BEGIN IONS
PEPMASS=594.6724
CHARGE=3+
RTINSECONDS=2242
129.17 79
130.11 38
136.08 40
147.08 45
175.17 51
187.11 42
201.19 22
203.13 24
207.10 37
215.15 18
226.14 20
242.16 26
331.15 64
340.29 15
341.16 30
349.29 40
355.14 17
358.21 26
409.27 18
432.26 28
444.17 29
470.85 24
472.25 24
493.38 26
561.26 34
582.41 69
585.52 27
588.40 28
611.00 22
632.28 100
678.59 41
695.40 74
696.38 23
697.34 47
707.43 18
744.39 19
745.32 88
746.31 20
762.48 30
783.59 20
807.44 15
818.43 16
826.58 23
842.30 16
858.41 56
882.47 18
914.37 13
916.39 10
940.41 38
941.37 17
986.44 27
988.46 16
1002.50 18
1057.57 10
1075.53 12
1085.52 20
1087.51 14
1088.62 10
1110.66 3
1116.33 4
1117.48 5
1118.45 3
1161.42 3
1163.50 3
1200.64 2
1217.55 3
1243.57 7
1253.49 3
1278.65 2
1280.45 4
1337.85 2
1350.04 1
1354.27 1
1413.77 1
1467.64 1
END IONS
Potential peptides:
1. RGLALALFGGEPKNPGGK (90%)
Theoretical neutral mass: 1780.9948 Da | Bonds covered: 7 of 17 | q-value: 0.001 | Taxon: Mus musculus | Residues whose order the peaks leave open: R1-A6, G9-E11, P12-K13, P15-G17
Peak identities: a1 or y1-18 (129.17) | y1 (147.08) | y2-17 (187.11) | y4-17 (341.16) | y7^2 (349.29) | y4 (358.21) | y10^2 (470.85) | y5 (472.25) | b6 (582.41) | b7 (695.40) | b7 M+1 (696.38) | y7 (697.34) | b17^2 (818.43) | b9-17 (882.47) | y10 (940.41) | y10 M+1 (941.37) | b11 (1085.52) | y11 (1087.51) | y11 M+1 (1088.62) | y12 (1200.64)

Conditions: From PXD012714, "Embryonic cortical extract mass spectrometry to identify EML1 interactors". The sample analysed here came from Mus musculus. The study looks for proteins that interact with the heterotopia-associated microtubule-associated protein EML1 in the developing mouse cortex. Strep-YFP-EML1 or Strep-YFP control baits purified from transfected 293F cells were incubated with embryonic day 13.5 cortex lysate, and the bound proteins were identified by mass spectrometry. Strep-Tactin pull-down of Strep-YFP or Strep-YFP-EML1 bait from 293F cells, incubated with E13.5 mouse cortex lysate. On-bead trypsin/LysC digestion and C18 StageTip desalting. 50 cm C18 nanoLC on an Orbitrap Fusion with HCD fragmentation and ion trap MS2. Conditions of this sample: strain: Swiss; material: embryonic cerebral cortex lysate; time: embryonic day 13.5; extract: Strep-Tactin pull-down, on-bead tryptic digest. Proteolysis: trypsin. Mass spectrometer Orbitrap Fusion, fragmentation HCD. Fragment m/z values are accurate only to about 0.5.